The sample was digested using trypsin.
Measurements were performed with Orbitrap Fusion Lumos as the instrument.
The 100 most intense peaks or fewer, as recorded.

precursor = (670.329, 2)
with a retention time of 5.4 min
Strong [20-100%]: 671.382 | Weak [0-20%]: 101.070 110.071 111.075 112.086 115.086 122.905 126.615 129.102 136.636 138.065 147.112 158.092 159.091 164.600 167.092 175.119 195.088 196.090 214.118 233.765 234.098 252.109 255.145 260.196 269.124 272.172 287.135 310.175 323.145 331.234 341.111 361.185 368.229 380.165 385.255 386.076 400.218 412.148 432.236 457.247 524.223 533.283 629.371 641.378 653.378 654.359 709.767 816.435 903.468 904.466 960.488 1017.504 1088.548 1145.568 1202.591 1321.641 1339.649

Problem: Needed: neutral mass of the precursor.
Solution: 1338.643 Da, i.e. (m/z − 1.00728) × 2.

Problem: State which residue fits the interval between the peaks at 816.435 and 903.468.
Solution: A residue mass of 87.032, that of serine (S), matches the observed gap of 87.033.

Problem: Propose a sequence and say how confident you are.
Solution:
* HGGAGGSPSVTWAR (confident, 99%)

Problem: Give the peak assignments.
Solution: 175.119 [y1], 432.236 [y3], 533.283 [y4], 816.435 [y7], 903.468 [y8], 960.488 [y9], 1017.504 [y10], 1088.548 [y11], 1145.568 [y12], 1202.591 [y13], 195.088 [b2], 252.109 [b3], 323.145 [b4], 380.165 [b5], 524.223 [b7], 158.092 [y1-NH3], 234.098 [b3-H2O], 167.092 [a2], 1339.649 [precursor], 110.071 [immonium H], 112.086 [immonium R-NH3], 159.091 [immonium W], 111.075 [immonium H 13C], 196.090 [b2 13C], 904.466 [y8 13C]

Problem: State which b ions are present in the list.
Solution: b2, b3, b4, b5 and b7.

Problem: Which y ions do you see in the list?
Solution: y1, y3, y4, y7, y8, y9, y10, y11, y12 and y13.

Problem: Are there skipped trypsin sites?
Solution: No, none.

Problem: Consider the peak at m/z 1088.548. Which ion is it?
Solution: Peak m/z 1088.548 -> y11: the last 11 residues (AGGSPSVTWAR), charge 1+.